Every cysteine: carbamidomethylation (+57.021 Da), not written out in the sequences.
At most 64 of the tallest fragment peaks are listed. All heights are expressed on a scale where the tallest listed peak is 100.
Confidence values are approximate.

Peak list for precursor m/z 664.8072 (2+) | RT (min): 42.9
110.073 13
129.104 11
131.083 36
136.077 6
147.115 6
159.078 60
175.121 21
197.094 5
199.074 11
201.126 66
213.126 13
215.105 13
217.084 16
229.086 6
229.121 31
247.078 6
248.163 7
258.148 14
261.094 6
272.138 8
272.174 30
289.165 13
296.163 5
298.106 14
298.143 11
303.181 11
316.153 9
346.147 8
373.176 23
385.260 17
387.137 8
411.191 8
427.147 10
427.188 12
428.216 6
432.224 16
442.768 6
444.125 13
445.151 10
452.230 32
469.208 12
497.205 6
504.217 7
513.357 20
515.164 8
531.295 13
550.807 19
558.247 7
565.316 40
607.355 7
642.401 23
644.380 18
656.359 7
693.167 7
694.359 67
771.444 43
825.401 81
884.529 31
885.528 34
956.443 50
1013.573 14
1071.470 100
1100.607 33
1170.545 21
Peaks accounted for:
175.121,y1 +R
289.165,y2 +N
452.230,y3 +Y
565.316,y4 +L
694.359,y5 +E
825.401,y6 +M
956.443,y7 +M
1071.470,y8 +D
1170.545,y9 +V
159.078,b2 +SA
258.148,b3 +V
373.176,b4 +D
504.217,b5 +M
272.138,y2-NH3
131.083,a2
215.105,internal VD
247.078,internal DM
261.094,internal ME
346.147,internal VDM
136.077,Y immonium
Assignment: SAVDMMELYNR - 99%
Elemental formula: C55H89N15O19S2; Precursor error: +7.4 ppm; Matched intensity: 48%; Protein match: Leucine carboxyl methyltransferase 1 (LCMT1, Q9UIC8); Taxon: Homo sapiens; Measured neutral mass: 1327.600 Da

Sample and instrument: Origin (species): Homo sapiens. Fragment ions were generated by HCD.